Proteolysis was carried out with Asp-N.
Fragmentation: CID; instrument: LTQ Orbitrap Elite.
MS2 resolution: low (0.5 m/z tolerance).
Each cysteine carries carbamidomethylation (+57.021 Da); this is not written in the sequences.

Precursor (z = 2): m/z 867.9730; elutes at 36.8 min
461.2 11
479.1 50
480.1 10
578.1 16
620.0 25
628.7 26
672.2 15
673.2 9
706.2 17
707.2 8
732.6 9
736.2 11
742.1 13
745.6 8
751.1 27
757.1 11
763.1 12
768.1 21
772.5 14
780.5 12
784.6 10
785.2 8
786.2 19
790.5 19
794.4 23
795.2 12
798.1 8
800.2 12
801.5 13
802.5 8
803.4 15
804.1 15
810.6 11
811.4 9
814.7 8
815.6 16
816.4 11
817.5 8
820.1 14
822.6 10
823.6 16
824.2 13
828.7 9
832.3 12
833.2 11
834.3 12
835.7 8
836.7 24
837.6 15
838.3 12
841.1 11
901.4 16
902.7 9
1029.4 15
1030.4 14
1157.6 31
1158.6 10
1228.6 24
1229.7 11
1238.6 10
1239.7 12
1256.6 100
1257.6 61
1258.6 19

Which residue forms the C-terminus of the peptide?
E, glutamate.

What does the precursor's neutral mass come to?
Neutral mass: 1733.931 Da; formula: (m/z − 1.00728) × 2.

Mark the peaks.
479.1 = y4 | 480.1 = y4 13C | 578.1 = y5 | 672.2 = b6 | 706.2 = y6 | 707.2 = y6 13C | 785.2 = b14-H2O^2 | 834.3 = y7 | 901.4 = b8 | 1029.4 = b9 | 1157.6 = b10 | 1158.6 = b10 13C | 1238.6 = b11-H2O | 1239.7 = b11-NH3 | 1256.6 = b11 | 1257.6 = b11 13C

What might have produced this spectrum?
TTRPSETKKKVPFSE
ID confidence: very high, 99%
Other candidates: n/a